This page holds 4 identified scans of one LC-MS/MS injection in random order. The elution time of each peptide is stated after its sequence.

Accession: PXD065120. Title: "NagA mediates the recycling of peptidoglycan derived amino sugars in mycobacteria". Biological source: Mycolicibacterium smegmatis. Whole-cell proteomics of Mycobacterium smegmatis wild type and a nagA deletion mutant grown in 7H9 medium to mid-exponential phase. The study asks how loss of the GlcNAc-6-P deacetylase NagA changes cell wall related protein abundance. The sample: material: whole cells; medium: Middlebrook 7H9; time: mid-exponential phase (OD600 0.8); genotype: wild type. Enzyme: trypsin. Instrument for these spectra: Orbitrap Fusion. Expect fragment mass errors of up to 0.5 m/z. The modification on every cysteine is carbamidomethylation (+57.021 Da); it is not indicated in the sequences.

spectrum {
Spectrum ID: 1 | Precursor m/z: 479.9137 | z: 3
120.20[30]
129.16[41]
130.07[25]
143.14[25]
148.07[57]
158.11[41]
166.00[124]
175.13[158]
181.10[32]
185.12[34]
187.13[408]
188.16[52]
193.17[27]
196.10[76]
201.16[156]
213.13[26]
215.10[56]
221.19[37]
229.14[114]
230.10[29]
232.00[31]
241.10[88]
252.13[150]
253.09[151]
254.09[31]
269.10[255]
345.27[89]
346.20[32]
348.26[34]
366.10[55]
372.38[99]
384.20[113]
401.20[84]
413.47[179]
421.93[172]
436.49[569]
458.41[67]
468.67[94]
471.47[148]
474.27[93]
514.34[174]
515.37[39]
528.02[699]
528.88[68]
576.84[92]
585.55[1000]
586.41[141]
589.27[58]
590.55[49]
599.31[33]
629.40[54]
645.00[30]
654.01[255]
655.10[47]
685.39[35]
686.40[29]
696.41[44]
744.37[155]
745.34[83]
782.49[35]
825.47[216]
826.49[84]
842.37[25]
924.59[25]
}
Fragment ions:
ion	m/z
y10++	585.55
y9++	528.02
y11+++	436.49
b2+	269.10
y11++	654.01
y7-NH3+	825.47
y7++	421.93
y1+	175.13
y8++	471.47
b3+	384.20
y4+	474.27
y3+	345.27
a2+	241.10
y7-NH3+ 13C	826.49
y5+	589.27
y2-NH3+	215.10
b3-H2O+	366.10
y1-NH3+	158.11
y7+	842.37
Peptide: MHDIVPRDELGR - 99%
Elution time: 30.7 minutes

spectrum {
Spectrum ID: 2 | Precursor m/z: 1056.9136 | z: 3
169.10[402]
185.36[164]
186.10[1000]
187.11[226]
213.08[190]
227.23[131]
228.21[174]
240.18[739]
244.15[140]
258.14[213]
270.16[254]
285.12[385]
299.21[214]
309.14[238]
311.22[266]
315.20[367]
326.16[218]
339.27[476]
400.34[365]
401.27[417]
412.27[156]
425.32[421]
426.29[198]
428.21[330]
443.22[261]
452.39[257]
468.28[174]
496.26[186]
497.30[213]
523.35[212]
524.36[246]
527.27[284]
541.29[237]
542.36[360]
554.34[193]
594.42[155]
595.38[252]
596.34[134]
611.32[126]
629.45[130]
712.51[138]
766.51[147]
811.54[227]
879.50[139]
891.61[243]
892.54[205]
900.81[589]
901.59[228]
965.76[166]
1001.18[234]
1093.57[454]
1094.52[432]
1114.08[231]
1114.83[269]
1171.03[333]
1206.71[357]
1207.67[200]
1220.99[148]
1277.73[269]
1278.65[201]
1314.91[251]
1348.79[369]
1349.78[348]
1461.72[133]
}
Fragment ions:
ion	m/z
b2+	186.10
y17++	900.81
y9+	1093.57
b5-H2O+	425.32
b2-NH3+	169.10
b3+	285.12
y12+	1348.79
b7++	315.20
y3+	400.34
b6+	542.36
y10+	1206.71
y12+ 13C	1349.78
y22++	1171.03
y11+	1277.73
b5+	443.22
b6-H2O+	524.36
y7+	891.61
y21++	1114.08
b9-H2O+	811.54
y11+ 13C	1278.65
y10+ 13C	1207.67
y2+	244.15
y13+	1461.72
y2-NH3+	227.23
b7+	629.45
b7-H2O+	611.32
Peptide: GQVSAVSTVLINAEPAAVLAAISDYQTVRPK - 99%
Elution time: 105.5 minutes

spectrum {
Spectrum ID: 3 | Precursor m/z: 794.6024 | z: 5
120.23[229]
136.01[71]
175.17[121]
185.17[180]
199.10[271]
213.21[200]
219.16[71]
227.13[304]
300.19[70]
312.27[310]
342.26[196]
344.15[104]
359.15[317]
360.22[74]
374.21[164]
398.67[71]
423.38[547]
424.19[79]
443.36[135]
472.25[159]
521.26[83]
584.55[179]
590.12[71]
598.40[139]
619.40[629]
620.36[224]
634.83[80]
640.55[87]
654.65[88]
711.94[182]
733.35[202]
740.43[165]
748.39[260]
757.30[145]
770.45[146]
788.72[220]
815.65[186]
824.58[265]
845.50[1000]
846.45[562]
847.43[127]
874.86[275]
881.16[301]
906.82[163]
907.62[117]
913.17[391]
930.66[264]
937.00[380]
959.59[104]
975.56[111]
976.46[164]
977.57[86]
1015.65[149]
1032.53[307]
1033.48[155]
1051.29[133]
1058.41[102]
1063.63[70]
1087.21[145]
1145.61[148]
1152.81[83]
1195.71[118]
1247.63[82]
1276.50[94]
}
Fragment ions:
ion	m/z
y7+	845.50
y5+	619.40
y7+ 13C	846.45
y7++	423.38
b26+++	913.17
y3+	359.15
b16++	881.16
b15++	824.58
y6+	748.39
imm. F	120.23
y5+ 13C	620.36
y3-NH3+	342.26
b12++	711.94
b13++ or b6-NH3+	740.43
y4+	472.25
y9+ or b19++	1015.65
y10-NH3+	1145.61
b6+	757.30
b10++	598.40
b20++	1051.29
y1+	175.17
b9+	1058.41
y22-H2O++	1152.81
y3+ 13C	360.22
b7-H2O++	398.67
b2+	219.16
Peptide: FAQSHWGEDHLNGPALVGLAAHALENAFGLPEFLPSR - 99%
Elution time: 107.3 minutes

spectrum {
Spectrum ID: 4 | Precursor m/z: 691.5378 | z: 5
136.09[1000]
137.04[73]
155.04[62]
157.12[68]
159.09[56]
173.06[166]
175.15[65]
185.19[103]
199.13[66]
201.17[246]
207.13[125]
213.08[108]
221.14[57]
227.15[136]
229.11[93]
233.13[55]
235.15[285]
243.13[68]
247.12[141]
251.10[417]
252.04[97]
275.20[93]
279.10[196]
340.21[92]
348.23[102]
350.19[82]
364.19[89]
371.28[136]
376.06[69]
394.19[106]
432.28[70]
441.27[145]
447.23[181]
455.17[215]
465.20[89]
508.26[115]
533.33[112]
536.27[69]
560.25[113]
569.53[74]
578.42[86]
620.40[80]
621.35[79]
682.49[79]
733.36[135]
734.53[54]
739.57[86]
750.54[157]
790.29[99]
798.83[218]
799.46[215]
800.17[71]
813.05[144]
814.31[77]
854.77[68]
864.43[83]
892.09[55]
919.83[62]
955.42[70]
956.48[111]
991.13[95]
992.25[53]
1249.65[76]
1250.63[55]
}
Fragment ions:
ion	m/z
imm. Y	136.09
b2+	201.17
b4-H2O+	447.23
a2+	173.06
y6+	750.54
y3+	371.28
y6-NH3+	733.36
y4+	508.26
b5-H2O+	560.25
y18++	991.13
b3+	364.19
b4+	465.20
b5+	578.42
y7+	864.43
y11+	1249.65
y17++	955.42
y11+ 13C	1250.63
y6-NH3+ 13C	734.53
Peptide: AEYTLPELDYDYAALEPHISGQINEIHHSK - 99%
Elution time: 83.0 minutes